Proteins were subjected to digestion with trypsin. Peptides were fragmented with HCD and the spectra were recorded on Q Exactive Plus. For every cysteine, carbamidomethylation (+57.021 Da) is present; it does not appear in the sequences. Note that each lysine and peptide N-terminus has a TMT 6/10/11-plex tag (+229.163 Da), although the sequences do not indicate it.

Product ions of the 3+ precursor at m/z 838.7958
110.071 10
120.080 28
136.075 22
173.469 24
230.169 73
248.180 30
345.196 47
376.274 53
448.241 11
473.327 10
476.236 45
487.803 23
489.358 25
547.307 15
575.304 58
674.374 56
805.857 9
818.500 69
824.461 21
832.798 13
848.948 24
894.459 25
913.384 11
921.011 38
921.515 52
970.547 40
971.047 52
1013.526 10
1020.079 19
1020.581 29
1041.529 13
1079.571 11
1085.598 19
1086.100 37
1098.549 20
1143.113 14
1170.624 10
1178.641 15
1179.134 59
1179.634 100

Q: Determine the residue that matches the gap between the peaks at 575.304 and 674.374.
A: The step is 99.070; valine (V) has residue mass 99.068 and matches it.

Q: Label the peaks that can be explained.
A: {"376.274": "y1+ +K", "489.358": "y2+ +I", "818.500": "y5+ +PTM", "487.803": "y6++ +R", "921.011": "y14++", "970.547": "y15++ +V", "1020.079": "y16++ +V", "1085.598": "y17++ +M", "345.196": "b1+ +D", "476.236": "b2+ +M", "575.304": "b3+ +V", "674.374": "b4+ +V", "894.459": "b6+ +YG", "1041.529": "b7+ +F", "1098.549": "b8+ +G", "848.948": "b13++", "1013.526": "b16++ +PTM", "448.241": "a2+", "547.307": "a3+", "832.798": "parent-H2O+++", "120.080": "immonium F", "136.075": "immonium Y", "230.169": "cleaved tag", "921.515": "y14++ M+1", "971.047": "y15++ M+1", "1020.581": "y16++ M+1", "1086.100": "y17++ M+1"}

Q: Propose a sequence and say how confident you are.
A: DMVVYGFGLSLERPTMIK (confidence 99%)